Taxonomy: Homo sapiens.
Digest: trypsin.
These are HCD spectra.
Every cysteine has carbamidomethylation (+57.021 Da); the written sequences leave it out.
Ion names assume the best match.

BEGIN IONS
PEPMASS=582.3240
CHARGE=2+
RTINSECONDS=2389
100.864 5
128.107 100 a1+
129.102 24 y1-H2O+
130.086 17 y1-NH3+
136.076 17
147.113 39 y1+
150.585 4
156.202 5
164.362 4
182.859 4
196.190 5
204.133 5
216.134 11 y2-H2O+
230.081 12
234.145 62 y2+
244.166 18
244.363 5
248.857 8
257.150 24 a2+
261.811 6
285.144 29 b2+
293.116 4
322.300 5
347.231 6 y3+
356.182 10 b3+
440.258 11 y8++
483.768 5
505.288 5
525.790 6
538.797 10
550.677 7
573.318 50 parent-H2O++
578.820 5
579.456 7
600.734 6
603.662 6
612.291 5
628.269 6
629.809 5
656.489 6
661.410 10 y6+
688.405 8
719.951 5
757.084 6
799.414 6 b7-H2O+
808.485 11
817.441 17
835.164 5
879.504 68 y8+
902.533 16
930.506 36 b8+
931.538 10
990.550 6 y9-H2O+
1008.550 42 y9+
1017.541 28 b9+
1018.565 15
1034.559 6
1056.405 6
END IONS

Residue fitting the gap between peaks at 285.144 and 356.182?
Between the peaks lies a gap of 71.038, matching alanine (A), for which the residue mass is 71.037.

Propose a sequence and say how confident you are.
[+42.0106]-IEAFRASLSK, probability 99%

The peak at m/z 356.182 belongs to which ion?
m/z 356.182 is b3+: the first 3 residues (IEA), charge 1+.

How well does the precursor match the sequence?
The error is -1.0 ppm relative to the theoretical m/z of 582.3246.

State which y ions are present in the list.
y1, y2, y3, y6, y8 and y9.

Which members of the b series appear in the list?
b2, b3, b8 and b9.